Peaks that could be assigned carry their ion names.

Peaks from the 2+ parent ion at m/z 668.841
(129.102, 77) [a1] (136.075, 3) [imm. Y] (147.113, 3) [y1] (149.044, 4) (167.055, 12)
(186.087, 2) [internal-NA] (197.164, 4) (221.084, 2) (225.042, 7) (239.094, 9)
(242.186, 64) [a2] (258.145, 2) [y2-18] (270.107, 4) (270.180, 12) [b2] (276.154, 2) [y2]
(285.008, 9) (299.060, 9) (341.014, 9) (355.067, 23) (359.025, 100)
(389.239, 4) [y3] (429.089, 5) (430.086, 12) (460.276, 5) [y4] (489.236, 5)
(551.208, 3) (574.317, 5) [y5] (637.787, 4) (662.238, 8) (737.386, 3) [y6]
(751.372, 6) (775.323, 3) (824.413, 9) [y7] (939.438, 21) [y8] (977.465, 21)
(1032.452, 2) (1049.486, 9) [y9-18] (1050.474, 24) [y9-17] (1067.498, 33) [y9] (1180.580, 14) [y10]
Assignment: (+57.02)-VLQDSYNALEK
Confidence: likely
Alternative assignments: none
Precursor neutral mass: 1335.667 Da

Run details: This one is from Flavobacterium johnsoniae. Experimental condition: strain: CJ1827 (streptomycin-resistant derivative of ATCC 17061); material: cell lysate; medium: Casitone Yeast Extract (CYE); extract: anti-GFP co-immunoprecipitation after DSSO cross-linking. The sample was digested using trypsin. The experiment used Q Exactive Plus as its mass spectrometer. These are deconvoluted peaks, so an ion of higher charge, the precursor included, can appear at its 1+ m/z.